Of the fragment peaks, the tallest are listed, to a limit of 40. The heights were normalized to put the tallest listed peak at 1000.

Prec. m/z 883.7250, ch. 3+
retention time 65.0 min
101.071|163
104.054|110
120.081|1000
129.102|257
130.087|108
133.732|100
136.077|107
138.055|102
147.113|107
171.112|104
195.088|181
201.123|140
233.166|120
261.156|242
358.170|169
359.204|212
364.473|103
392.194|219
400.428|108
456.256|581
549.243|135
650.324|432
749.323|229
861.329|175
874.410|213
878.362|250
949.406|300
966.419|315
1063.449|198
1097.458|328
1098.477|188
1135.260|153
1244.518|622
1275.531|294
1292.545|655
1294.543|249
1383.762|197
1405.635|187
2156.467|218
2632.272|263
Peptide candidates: {"GHLDNISN[Deamidated]NMFIGATNAENNEMNK": "55%", "GHLDNISNN[Deamidated]MFIGATNAENNEMNK": "40%"}
The fragments leave the site open.
Source protein: Aconitate hydratase, mitochondrial (mAcon2, Q8T4D6) | Residues: 606-629 | Neutral mass: 2648.153 Da
Fragment ions, assuming the first:
101.071|163 ?
104.054|110 imm(M)
120.081|1000 imm(F)
129.102|257 y1-H2O
130.087|108 y1-NH3
133.732|100 ?
136.077|107 ?
138.055|102 ?
147.113|107 y1
171.112|104 internal-IG
195.088|181 b2
201.123|140 internal-IS
233.166|120 ?
261.156|242 y2
358.170|169 internal-ATNA
359.204|212 ?
364.473|103 ?
392.194|219 y3
400.428|108 ?
456.256|581 ?
549.243|135 b10 2+
650.324|432 b6
749.323|229 y6
861.329|175 y7-NH3
874.410|213 ?
878.362|250 y7
949.406|300 y8
966.419|315 b9
1063.449|198 y9
1097.458|328 b10
1098.477|188 ?
1135.260|153 ?
1244.518|622 b11
1275.531|294 y12-NH3
1292.545|655 y12
1294.543|249 ?
1383.762|197 ?
1405.635|187 y13
2156.467|218 ?
2632.272|263 ?

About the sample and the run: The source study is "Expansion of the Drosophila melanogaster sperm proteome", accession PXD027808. Organism of origin: Drosophila melanogaster. Sample details: strain: w1118; material: sperm from seminal vesicles; time: 7 days old; medium: cornmeal medium. Protease used: trypsin. Which instrument? Q Exactive.